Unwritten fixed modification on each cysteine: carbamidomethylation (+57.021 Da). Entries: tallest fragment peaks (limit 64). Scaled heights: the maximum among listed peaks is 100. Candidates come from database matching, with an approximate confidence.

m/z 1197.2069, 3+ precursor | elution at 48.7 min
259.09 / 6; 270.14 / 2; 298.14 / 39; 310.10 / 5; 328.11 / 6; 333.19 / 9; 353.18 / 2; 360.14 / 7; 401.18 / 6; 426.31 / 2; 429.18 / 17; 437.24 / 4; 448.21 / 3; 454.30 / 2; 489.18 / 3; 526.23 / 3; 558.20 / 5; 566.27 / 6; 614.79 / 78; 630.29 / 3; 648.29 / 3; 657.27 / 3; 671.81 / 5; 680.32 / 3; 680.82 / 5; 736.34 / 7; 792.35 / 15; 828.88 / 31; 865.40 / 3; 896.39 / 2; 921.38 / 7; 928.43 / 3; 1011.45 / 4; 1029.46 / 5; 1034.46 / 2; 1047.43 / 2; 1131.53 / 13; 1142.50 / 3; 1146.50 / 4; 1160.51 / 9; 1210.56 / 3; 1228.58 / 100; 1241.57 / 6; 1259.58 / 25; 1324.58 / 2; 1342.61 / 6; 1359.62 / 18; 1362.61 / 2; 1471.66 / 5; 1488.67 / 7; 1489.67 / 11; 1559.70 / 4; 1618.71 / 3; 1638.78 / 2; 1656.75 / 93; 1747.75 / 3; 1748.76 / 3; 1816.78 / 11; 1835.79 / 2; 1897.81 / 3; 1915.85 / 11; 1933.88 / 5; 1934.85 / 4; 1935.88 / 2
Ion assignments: 1228.58 y12; 1656.75 y16; 614.79 y12^2+; 298.14 PAE internal; 828.88 y16^2+; 1259.58 b12; 1359.62 y13; 429.18 PAEM internal; 792.35 y8; 1131.53 y11; 1816.78 b17-H2O; 1915.85 b18-H2O; 1489.67 b14; 1160.51 b11; 333.19 y3; 921.38 y9; 360.14 TEE internal; 1488.67 y14; 259.09 EE internal; 1241.57 b12-H2O; 1342.61 b13-H2O; 566.27 y11^2+; 1029.46 b10; 1471.66 b14-H2O; 680.82 y13^2+ 13C; 1011.45 b10-H2O; 1559.70 y15; 437.24 PPLE internal; 1748.76 b16 13C; 680.32 y13^2+; 1210.56 y12-H2O; 489.18 TEEE internal; 448.21 y4; 1142.50 b11-H2O; 526.23 PAEMP internal; 1747.75 b16; 1618.71 b15; 928.43 b9; 648.29 y6; 1034.46 y10; 454.30 b5; 426.31 a5
Top hit: LGLGIDEDDTMVTEEESVPAEMPPLEGSAEDASR
Posterior probability: 0.99
Mods: none
Calculated mass: 3588.5971 Da
Mass error: +0.5 ppm
Share of listed intensity explained: 88%
Bond coverage: 20 of 33
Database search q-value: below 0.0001
Protein match: Heat shock protein 83 (NEZAVI_LOCUS10328, A0A9P0HG98)
Taxon: Nezara viridula

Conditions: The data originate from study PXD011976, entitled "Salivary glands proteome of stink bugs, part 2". Sample source (organism): Nezara viridula. The protease used was trypsin. Mass spectrometer used: Q Exactive Plus.